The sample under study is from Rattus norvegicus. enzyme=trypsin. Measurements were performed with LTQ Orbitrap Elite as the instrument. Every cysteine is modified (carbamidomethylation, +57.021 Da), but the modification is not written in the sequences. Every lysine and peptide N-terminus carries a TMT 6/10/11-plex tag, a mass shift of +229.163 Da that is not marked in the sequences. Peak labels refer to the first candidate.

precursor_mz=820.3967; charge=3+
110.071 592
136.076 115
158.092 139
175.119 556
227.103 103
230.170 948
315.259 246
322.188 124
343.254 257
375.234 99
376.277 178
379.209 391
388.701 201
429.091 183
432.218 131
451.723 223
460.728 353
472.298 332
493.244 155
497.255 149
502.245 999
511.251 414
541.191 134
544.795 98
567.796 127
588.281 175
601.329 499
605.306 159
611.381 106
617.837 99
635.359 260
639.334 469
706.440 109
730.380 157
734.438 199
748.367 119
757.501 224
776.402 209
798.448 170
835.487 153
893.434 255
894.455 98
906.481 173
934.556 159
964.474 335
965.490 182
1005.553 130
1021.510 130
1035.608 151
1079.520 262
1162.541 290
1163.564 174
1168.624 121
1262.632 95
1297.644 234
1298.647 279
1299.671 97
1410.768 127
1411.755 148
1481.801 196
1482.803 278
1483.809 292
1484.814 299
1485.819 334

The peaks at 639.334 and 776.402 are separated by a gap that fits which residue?
Taking the difference yields 137.068, in agreement with histidine (H), residue mass 137.059.

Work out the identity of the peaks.
mz,ion
502.25,b7-H2O++
230.17,intact tag
110.07,immonium H
175.12,y1+
601.33,y5+
639.33,b3+
511.25,b7++
460.73,b6++
964.47,y8+
1162.54,y10-CH4SO+
1079.52,y9+
893.43,y7+
451.72,b6-H2O++
776.40,b4+
388.70,b4++
730.38,y6+
158.09,y1-NH3+
432.22,b5++
1021.51,b7+
567.80,b8++
748.37,b11++
136.08,immonium Y
227.10,int EP
375.23,y3+

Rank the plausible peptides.
FFDHSGTLVM(ox)DAYEPEISR
Match probability: 99%

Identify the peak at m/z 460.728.
What appears at m/z 460.728 is b6++, namely the first 6 residues (FFDHSG), charge 2+.